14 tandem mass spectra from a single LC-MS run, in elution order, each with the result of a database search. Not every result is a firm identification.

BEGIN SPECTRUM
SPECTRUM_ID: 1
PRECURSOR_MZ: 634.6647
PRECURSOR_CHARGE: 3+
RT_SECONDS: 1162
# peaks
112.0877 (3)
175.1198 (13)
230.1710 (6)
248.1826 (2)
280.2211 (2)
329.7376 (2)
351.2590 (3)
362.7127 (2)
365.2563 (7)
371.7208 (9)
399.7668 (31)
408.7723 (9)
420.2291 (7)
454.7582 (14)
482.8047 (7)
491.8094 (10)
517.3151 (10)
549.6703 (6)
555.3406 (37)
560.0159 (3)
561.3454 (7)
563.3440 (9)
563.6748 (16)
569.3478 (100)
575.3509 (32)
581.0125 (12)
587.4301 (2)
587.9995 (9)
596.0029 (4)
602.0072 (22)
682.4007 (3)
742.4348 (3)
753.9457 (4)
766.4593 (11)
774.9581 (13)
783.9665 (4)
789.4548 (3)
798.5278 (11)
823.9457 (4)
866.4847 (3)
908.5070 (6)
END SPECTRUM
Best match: [+229.1629]-K[+229.1629]AAS[+79.9663]PS[+79.9663]PQSVRR
Confidence in the match: 98%
Alternative assignments: none
Error: +1.7 ppm
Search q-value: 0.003
Fragment annotation: {"y1": 175.1198, "y6": 742.4348, "y6^2": 371.7208, "b1": 587.4301, "b2^2": 329.7376, "b3^2": 365.2563, "y6-H2O^2": 362.7127, "y8-H3PO4": 908.5070, "y8-H3PO4^2": 454.7582, "b4-H3PO4": 798.5278, "b4-H3PO4^2": 399.7668, "p-H3PO4^3": 602.0072, "imm R-NH3": 112.0877, "intact tag": 230.1710}

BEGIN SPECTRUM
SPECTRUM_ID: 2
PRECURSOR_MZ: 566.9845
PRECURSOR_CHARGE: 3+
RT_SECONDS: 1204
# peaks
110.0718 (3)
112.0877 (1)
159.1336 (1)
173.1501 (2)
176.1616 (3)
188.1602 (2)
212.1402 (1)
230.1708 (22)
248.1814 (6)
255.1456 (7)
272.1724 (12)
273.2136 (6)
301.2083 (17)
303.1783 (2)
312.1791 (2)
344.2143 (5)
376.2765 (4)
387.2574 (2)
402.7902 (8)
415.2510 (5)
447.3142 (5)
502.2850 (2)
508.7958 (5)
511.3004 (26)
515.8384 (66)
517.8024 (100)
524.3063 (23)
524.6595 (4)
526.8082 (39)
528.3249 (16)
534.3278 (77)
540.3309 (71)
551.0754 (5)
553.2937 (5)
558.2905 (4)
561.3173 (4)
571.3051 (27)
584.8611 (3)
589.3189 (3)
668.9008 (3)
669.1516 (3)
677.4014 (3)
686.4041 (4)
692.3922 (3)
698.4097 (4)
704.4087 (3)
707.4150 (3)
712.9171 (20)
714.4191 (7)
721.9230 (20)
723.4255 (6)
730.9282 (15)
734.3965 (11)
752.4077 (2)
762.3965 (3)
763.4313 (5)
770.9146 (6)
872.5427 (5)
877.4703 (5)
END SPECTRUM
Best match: [+229.1629]-NASS[+79.9663]PEK[+229.1629]AK[+229.1629]
Confidence in the match: 98%
Alternative assignments: none
Error: -0.3 ppm
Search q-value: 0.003
Fragment annotation: {"y1": 376.2765, "y2": 447.3142, "y3^2": 402.7902, "y5^2": 515.8384, "b1": 344.2143, "b2": 415.2510, "b3": 502.2850, "b4-H3PO4": 571.3051, "a2": 387.2574, "p-H3PO4^3": 534.3278, "intact tag": 230.1708}

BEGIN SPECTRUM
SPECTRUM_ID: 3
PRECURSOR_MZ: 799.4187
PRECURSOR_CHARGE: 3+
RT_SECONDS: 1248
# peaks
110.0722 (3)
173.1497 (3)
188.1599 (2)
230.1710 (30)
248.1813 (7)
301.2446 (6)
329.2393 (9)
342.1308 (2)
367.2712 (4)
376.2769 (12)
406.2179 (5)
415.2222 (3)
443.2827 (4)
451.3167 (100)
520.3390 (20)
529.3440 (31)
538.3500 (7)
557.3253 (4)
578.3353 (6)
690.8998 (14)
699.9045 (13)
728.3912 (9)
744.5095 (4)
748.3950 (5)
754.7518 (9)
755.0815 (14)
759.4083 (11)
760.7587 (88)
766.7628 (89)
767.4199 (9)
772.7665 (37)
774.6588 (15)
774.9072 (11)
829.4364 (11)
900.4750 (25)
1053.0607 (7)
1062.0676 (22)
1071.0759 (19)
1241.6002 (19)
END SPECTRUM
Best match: [+229.1629]-VNNGNTAPEDSS[+79.9663]PAK[+229.1629]K[+229.1629]
Confidence in the match: 90%
Alternative assignments: [+229.1629]-VNNGNTAPEDS[+79.9663]SPAK[+229.1629]K[+229.1629] (confidence 5%)
Error: -0.4 ppm
Fragment annotation under the best match: {"y1": 376.2769, "y2^2": 367.2712, "y4^2": 451.3167, "y6^2": 578.3353, "b1": 329.2393, "b2": 443.2827, "b3": 557.3253, "b5": 728.3912, "b6": 829.4364, "b7": 900.4750, "b10": 1241.6002, "y6-H3PO4^2": 529.3440, "y9-H3PO4^2": 699.9045, "a1": 301.2446, "p-H3PO4^3": 766.7628, "internal PED": 342.1308, "intact tag": 230.1710}

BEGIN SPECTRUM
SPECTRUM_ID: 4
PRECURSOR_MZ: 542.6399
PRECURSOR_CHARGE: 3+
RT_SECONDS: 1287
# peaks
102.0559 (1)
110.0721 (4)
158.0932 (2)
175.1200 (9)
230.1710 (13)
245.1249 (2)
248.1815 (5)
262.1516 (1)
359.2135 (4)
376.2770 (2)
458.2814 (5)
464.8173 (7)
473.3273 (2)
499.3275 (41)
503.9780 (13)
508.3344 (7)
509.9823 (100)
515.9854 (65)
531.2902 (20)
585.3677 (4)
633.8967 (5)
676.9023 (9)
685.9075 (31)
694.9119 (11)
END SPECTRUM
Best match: [+229.1629]-EVIK[+229.1629]S[+79.9663]PTASR
Confidence in the match: 99%
Alternative assignments: none
Error: +1.4 ppm
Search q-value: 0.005
Fragment annotation: {"y1": 175.1200, "y2": 262.1516, "y5": 531.2902, "b1": 359.2135, "b2": 458.2814, "b4^2": 464.8173, "y1-NH3": 158.0932, "y2-NH3": 245.1249, "y9-H3PO4^2": 585.3677, "b5-H3PO4^2": 499.3275, "b8-H3PO4^2": 633.8967, "p-H3PO4^3": 509.9823, "imm E": 102.0559, "intact tag": 230.1710}

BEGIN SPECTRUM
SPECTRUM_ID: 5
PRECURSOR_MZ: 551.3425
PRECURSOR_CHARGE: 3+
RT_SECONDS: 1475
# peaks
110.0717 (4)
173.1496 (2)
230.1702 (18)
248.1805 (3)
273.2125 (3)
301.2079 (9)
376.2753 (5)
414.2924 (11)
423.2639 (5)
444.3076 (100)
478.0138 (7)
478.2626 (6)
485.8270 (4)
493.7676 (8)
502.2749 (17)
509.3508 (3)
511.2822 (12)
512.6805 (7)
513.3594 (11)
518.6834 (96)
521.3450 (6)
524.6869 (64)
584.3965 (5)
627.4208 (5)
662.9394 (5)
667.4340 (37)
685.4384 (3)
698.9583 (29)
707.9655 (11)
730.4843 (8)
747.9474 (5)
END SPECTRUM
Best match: [+229.1629]-ALVAT[+79.9663]PGK[+229.1629]K[+229.1629]
Confidence in the match: 99%
Alternative assignments: none
Error: +0.9 ppm
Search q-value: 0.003
Fragment annotation: {"y1": 376.2753, "y4^2": 444.3076, "b1": 301.2079, "b2": 414.2924, "b3": 513.3594, "b4": 584.3965, "y5-H3PO4^2": 485.8270, "y6-H3PO4^2": 521.3450, "y8-H3PO4^2": 627.4208, "b5-H3PO4": 667.4340, "a1": 273.2125, "p-H3PO4^3": 518.6834, "intact tag": 230.1702}

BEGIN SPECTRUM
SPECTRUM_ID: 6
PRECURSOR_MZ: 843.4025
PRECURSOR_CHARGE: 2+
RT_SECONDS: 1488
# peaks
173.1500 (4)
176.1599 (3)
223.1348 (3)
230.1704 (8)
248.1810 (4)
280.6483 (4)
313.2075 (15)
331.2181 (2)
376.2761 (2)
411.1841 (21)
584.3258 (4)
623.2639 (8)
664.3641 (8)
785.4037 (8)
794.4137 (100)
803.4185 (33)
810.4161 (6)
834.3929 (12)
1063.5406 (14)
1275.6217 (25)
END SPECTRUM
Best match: [+229.1629]-T[+79.9663]PDGNLDQC[+57.0215]K[+229.1629]
Confidence in the match: 90%
Alternative assignments: none
Error: +0.4 ppm
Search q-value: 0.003
Fragment annotation: {"y1": 376.2761, "y3": 664.3641, "y7": 1063.5406, "y9": 1275.6217, "b1": 411.1841, "b3": 623.2639, "p-H3PO4^2": 794.4137, "p-H2O^2": 834.3929, "intact tag": 230.1704}

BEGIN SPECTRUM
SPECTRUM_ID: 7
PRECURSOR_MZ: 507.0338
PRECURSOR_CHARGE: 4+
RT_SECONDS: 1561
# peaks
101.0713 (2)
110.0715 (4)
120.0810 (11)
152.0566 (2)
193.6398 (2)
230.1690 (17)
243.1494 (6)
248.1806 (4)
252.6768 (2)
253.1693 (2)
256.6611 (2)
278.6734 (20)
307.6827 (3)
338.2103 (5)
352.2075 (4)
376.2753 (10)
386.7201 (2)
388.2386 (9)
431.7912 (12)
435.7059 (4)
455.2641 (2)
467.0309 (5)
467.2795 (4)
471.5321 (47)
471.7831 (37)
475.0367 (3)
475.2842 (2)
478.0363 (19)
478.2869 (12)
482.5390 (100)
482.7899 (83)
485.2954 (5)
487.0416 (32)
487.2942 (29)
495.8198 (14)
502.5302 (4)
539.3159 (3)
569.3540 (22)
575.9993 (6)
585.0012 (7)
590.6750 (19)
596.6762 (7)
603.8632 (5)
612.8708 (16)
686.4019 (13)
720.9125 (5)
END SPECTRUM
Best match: [+229.1629]-RTS[+79.9663]FSFQK[+229.1629]EK[+229.1629]
Confidence in the match: 75%
Alternative assignments: [+229.1629]-RT[+79.9663]SFSFQK[+229.1629]EK[+229.1629] (confidence 20%)
Fragment annotation under the best match: {"y1": 376.2753, "y3^2": 431.7912, "y4^2": 495.8198, "y5^2": 569.3540, "y6^2": 612.8708, "y7^2": 686.4019, "b1^2": 193.6398, "y6-H2O^2": 603.8632, "y8-H3PO4^2": 720.9125, "b3-H3PO4^2": 278.6734, "b4-H3PO4^2": 352.2075, "b5-H2O^2": 435.7059, "p-H3PO4^4": 482.5390, "p-H2O^4": 502.5302, "imm Q": 101.0713, "imm F": 120.0810, "intact tag": 230.1690, "p-H3PO4^4 isotope": 482.7899}

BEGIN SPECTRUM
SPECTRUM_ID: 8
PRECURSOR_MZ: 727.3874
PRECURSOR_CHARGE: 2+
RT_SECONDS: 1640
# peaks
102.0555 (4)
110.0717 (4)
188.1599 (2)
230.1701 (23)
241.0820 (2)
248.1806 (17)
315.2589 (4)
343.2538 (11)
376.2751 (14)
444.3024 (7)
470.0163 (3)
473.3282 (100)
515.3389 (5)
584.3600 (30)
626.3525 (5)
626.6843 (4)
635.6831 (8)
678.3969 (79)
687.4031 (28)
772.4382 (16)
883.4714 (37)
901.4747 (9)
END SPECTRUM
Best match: [+229.1629]-LTAS[+79.9663]PSDPK[+229.1629]
Confidence in the match: 99%
Alternative assignments: none
Error: -2.0 ppm
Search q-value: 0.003
Fragment annotation: {"y1": 376.2751, "y2": 473.3282, "y5": 772.4382, "b1": 343.2538, "b2": 444.3024, "b3": 515.3389, "b4-H3PO4": 584.3600, "b7-H3PO4": 883.4714, "a1": 315.2589, "p-H3PO4^2": 678.3969, "intact tag": 230.1701}

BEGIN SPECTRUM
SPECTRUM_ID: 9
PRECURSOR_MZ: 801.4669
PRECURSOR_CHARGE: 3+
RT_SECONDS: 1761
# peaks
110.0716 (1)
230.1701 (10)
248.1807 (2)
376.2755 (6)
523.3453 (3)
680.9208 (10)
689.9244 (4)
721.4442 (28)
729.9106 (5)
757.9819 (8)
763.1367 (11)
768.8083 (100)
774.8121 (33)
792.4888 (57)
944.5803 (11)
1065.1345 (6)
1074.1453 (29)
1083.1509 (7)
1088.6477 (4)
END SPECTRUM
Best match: [+229.1629]-K[+229.1629]LEDVK[+229.1629]NS[+79.9663]PTFK[+229.1629]
Confidence in the match: 90%
Alternative assignments: none
Error: -0.2 ppm
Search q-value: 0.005
Fragment annotation: {"y1": 376.2755, "y2": 523.3453, "y4": 721.4442, "y8^2": 729.9106, "b4": 944.5803, "b7^2": 757.9819, "y8-H3PO4^2": 680.9208, "b8-H3PO4^2": 792.4888, "p-H3PO4^3": 768.8083, "intact tag": 230.1701}

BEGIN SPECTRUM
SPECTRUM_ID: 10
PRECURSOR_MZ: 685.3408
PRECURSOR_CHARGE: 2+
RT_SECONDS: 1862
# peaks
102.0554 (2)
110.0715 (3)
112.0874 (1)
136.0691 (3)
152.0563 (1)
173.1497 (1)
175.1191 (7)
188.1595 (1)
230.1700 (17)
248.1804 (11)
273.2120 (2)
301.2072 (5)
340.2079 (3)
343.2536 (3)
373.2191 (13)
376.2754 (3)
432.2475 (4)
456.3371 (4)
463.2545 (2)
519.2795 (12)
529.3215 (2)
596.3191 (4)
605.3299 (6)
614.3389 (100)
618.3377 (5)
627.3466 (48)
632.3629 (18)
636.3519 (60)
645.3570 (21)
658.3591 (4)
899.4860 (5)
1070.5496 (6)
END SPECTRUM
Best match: [+229.1629]-AMSIPTS[+79.9663]PTR
Confidence in the match: 90%
Alternative assignments: [+229.1629]-AMSIPT[+79.9663]SPTR (confidence 5%)
Error: -0.4 ppm
Fragment annotation under the best match: {"y1": 175.1191, "y3": 373.2191, "b1": 301.2072, "b2": 432.2475, "b3": 519.2795, "b4": 632.3629, "b7-H3PO4": 899.4860, "a1": 273.2120, "p-H3PO4^2": 636.3519, "imm R-NH3": 112.0874, "intact tag": 230.1700}

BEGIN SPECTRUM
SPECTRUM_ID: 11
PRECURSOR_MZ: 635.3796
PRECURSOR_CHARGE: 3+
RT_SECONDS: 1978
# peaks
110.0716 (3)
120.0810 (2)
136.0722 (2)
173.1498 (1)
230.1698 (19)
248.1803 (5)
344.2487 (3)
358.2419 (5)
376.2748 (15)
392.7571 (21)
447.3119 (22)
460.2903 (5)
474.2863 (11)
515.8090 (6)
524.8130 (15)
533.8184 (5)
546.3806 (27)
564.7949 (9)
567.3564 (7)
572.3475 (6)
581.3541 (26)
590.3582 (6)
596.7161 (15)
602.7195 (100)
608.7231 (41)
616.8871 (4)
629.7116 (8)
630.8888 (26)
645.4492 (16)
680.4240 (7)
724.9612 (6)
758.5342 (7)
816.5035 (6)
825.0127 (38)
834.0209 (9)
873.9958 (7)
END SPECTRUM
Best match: [+229.1629]-QK[+229.1629]S[+79.9663]YTLVVAK[+229.1629]
Confidence in the match: 98%
Alternative assignments: none
Error: +0.9 ppm
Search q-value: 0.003
Fragment annotation: {"y1": 376.2748, "y2": 447.3119, "y3": 546.3806, "y4": 645.4492, "y5": 758.5342, "y9-H3PO4^2": 724.9612, "b3-H3PO4^2": 392.7571, "b4-H3PO4^2": 474.2863, "b5-H3PO4^2": 524.8130, "b5-H2O^2": 564.7949, "b6-H3PO4^2": 581.3541, "b7-H3PO4^2": 630.8888, "b8-H3PO4^2": 680.4240, "p-H3PO4^3": 602.7195, "intact tag": 230.1698}

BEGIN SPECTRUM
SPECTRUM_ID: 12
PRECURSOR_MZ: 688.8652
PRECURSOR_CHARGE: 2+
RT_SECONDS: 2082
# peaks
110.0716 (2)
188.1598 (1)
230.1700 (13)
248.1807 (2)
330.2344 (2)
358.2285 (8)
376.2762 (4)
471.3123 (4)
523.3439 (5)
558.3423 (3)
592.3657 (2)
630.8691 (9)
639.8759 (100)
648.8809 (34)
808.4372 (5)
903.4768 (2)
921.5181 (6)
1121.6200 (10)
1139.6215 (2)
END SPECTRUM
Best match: [+229.1629]-QLSES[+79.9663]FK[+229.1629]
Confidence in the match: 98%
Alternative assignments: none
Error: +0.3 ppm
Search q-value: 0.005
Fragment annotation: {"y1": 376.2762, "y2": 523.3439, "b1": 358.2285, "b2": 471.3123, "b3": 558.3423, "y3-H3PO4": 592.3657, "y5-H3PO4": 808.4372, "y6-H3PO4": 921.5181, "b6-H3PO4": 903.4768, "a1": 330.2344, "p-H3PO4^2": 639.8759, "intact tag": 230.1700}

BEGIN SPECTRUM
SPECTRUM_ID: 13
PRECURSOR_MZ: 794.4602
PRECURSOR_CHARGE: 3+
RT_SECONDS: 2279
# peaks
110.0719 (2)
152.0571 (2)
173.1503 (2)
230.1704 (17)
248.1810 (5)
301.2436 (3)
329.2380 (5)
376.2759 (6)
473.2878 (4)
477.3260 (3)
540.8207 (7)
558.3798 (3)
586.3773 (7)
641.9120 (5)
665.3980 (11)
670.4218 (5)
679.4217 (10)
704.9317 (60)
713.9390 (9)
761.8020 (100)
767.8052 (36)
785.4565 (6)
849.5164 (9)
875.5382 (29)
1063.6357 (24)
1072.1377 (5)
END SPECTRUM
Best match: [+229.1629]-VGSLPLEK[+229.1629]GS[+79.9663]PVTTTK[+229.1629]
Confidence in the match: 99%
Alternative assignments: none
Error: +0.0 ppm
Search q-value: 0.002
Fragment annotation: {"y1": 376.2759, "y2": 477.3260, "y4": 679.4217, "y6": 875.5382, "b1": 329.2380, "b3": 473.2878, "b4": 586.3773, "b8^2": 641.9120, "b9^2": 670.4218, "y12-H3PO4^2": 849.5164, "b10-H3PO4^2": 704.9317, "a1": 301.2436, "a4": 558.3798, "p-H3PO4^3": 761.8020, "intact tag": 230.1704}

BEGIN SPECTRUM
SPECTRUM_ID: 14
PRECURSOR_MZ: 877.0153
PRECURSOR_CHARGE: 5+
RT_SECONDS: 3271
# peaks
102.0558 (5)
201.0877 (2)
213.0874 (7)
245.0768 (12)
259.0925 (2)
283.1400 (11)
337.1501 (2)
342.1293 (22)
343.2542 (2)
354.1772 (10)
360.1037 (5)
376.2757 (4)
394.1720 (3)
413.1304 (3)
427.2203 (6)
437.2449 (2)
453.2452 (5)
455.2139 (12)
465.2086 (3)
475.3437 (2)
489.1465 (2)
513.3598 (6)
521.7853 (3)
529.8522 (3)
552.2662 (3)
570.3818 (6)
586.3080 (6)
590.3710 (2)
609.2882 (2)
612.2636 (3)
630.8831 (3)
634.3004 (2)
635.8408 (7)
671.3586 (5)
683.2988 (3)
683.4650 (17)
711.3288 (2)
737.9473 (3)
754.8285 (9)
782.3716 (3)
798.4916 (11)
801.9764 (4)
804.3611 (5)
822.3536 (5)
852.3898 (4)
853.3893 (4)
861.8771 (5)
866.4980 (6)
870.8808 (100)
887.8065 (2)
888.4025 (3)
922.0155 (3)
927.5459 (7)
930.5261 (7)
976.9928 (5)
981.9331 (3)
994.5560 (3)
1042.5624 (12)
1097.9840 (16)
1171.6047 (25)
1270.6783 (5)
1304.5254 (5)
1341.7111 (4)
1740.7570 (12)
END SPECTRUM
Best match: [+229.1629]-LGLGIDEDEVAAEEPNAAVPDEIPPLEGDEDASRM[+15.9949]EEVD
Confidence in the match: 90%
Alternative assignments: none
Error: +5.4 ppm
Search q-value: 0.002
Fragment annotation: {"b1": 343.2542, "b3": 513.3598, "b4": 570.3818, "b5": 683.4650, "b6": 798.4916, "b8": 1042.5624, "b9": 1171.6047, "b10": 1270.6783, "b11": 1341.7111, "y8-CH4SO": 888.4025, "y12-CH4SO": 1304.5254, "y16-CH4SO": 1740.7570, "internal PNA": 283.1400, "internal PDE": 342.1293, "internal PNAA": 354.1772, "internal DED": 360.1037, "internal PNAAV": 453.2452, "internal PDEI": 455.2139, "internal DEDE": 489.1465, "internal PDEIP": 552.2662, "internal PPLEGD": 609.2882, "imm E": 102.0558}

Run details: The sample analysed here came from Homo sapiens. H1155 cells treated 3 h with 1 µM drug or DMSO; TMT 6-plex labelling, basic pH reversed-phase fractionation into 12 fractions, IMAC phosphopeptide enrichment; nano C18 LC, 120 min gradient, Q Exactive Plus data-dependent MS/MS. For digestion, trypsin was used.